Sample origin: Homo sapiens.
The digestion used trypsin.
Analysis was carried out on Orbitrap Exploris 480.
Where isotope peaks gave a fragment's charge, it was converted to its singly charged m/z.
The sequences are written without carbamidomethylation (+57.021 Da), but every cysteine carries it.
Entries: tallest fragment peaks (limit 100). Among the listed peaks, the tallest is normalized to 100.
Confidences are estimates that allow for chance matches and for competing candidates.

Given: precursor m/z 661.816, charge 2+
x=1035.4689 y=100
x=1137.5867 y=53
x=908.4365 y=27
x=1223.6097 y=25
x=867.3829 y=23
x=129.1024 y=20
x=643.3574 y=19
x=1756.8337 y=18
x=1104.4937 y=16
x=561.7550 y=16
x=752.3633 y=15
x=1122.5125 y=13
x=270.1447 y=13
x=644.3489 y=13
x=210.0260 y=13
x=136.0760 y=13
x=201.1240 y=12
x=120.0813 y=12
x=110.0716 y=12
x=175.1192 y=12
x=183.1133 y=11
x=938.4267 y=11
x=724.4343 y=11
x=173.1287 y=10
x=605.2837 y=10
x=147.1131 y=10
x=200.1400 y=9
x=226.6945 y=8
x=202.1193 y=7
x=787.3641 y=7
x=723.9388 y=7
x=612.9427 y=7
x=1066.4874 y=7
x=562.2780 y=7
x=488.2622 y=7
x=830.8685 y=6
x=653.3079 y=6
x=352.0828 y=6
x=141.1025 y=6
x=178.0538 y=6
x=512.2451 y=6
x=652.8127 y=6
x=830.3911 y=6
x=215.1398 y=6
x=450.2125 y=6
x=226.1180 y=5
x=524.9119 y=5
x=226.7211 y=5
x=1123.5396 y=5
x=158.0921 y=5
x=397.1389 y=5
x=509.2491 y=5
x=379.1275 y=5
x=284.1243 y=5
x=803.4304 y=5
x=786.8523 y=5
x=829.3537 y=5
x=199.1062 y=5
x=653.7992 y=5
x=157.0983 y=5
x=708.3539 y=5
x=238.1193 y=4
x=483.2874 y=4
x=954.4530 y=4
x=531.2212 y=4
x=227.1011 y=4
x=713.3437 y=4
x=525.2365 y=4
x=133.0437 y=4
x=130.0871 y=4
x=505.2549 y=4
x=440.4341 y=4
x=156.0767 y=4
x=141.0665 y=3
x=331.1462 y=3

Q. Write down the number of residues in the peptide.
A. Number of residues: 12.

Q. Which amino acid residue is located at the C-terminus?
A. K, lysine.

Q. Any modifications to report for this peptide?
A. No, none.

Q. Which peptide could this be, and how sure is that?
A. LSSPADFSQENK (confidence 99%)

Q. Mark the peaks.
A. 147.1131 -> y1 +K; 605.2837 -> y5; 752.3633 -> y6 +F; 867.3829 -> y7 +D; 938.4267 -> y8 +A; 1035.4689 -> y9 +P; 1122.5125 -> y10 +S; 561.7550 -> y10²⁺; 201.1240 -> b2 +LS; 129.1024 -> y1-H2O; 130.0871 -> y1-NH3; 1104.4937 -> y10-H2O; 183.1133 -> b2-H2O; 270.1447 -> b3-H2O; 787.3641 -> b8-H2O; 173.1287 -> a2; 652.8127 -> precursor-H2O²⁺; 653.3079 -> precursor-NH3²⁺; 284.1243 -> internal-PAD; 120.0813 -> F immonium